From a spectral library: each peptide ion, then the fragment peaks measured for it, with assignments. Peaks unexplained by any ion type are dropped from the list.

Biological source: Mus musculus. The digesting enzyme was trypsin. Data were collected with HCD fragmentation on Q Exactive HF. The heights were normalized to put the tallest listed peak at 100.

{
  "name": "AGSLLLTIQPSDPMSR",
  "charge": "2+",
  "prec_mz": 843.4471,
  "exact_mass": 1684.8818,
  "masses": [490.244, 789.355, 1131.547, 1030.498, 917.415, 1244.631, 311.171, 442.266, 414.271, 329.182, 638.387, 900.390, 424.255, 216.098, 301.187, 175.119, 227.175, 201.123, 899.403, 242.150, 371.228, 296.196, 537.339, 199.181, 198.087, 213.086, 197.128, 215.139, 314.207, 1357.720, 473.219, 751.468],
  "heights": [100, 46, 27, 19, 17, 16, 16, 15, 13, 13, 13, 12, 11, 9, 8, 7, 7, 7, 6, 6, 5, 5, 5, 5, 4, 4, 4, 4, 4, 4, 4, 4],
  "label": ["y(4)", "y(7)", "y(10)", "y(9)", "y(8)", "y(11)", "b(4)-H2O", "b(5)", "a(5)", "b(4)", "b(7)-H2O", "y(8)-NH3", "b(5)-H2O", "b(3)", "a(4)", "y(1)", "int. LL", "int. SL", "y(8)-H2O", "int. IQ", "int. GSLL", "int. SLL-H2O", "b(6)-H2O", "int. LL-CO", "b(3)-H2O", "int. DP", "int. LT-H2O", "int. LT", "int. SLL", "y(12)", "y(4)-NH3", "b(8)-H2O"]
}
Estimated confidence: very strong

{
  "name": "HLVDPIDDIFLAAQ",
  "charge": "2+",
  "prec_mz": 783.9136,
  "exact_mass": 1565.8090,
  "masses": [120.081, 147.077, 130.050, 218.113, 905.436, 1018.517, 1165.595, 201.087, 465.244, 509.767, 251.150, 326.170, 453.224, 289.151, 441.197, 675.375],
  "heights": [100, 62, 46, 34, 31, 25, 17, 12, 12, 11, 10, 8, 7, 6, 6, 6],
  "label": ["immonium F", "y(1)", "y(1)-NH3", "y(2)", "b(8)", "b(9)", "b(10)", "y(2)-NH3", "b(4)", "b(9)++", "b(2)", "int. DPI", "b(8)++", "y(3)", "int. DPID", "b(6)"]
}
Estimated confidence: very strong